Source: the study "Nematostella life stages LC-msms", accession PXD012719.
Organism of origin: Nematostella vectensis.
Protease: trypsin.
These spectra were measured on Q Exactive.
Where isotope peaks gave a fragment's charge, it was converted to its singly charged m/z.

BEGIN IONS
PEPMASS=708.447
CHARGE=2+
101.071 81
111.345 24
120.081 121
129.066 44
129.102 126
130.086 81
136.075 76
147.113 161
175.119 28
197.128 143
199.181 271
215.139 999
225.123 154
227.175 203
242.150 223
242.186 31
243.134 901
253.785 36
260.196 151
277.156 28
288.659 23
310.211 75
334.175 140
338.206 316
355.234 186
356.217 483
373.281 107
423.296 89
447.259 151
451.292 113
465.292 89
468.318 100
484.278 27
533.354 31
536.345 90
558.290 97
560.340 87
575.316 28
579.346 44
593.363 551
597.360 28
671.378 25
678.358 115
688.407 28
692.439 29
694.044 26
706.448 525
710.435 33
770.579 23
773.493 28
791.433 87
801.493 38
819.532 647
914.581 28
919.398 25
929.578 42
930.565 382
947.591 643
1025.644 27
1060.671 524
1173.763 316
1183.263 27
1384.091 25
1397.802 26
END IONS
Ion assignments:
147.113 y1
260.196 y2
373.281 y3
536.345 y4
593.363 y5
706.448 y6
819.532 y7
947.591 y8
1060.671 y9
1173.763 y10
243.134 b2
356.217 b3
597.360 b5
710.435 b6
129.102 y1-18
130.086 y1-17
242.186 y2-18
930.565 y8-17
225.123 b2-18
338.206 b3-18
451.292 b4-18
579.346 b5-18
692.439 b6-18
215.139 a2
199.181 IL-28 internal
227.175 IL internal
242.150 LQ internal
277.156 YL internal
334.175 IGY internal
355.234 LLQ internal
447.259 LIGY internal
468.318 ILLQ internal
101.071 Imm-Q
136.075 Imm-Y
Assignment: EILLQLIGYLLK
Confidence in the match: 99%
Modified residues: none
Formula: C69H118N14O17
Theoretical neutral mass: 1414.8799 Da
Backbone bonds with an ion: 10 of 11
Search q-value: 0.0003
Protein match: Peptidase M14 domain-containing protein (NEMVEDRAFT_v1g836, A7SWF6)
Residues: 76-87
Order not fixed by the main ion series: E1-I2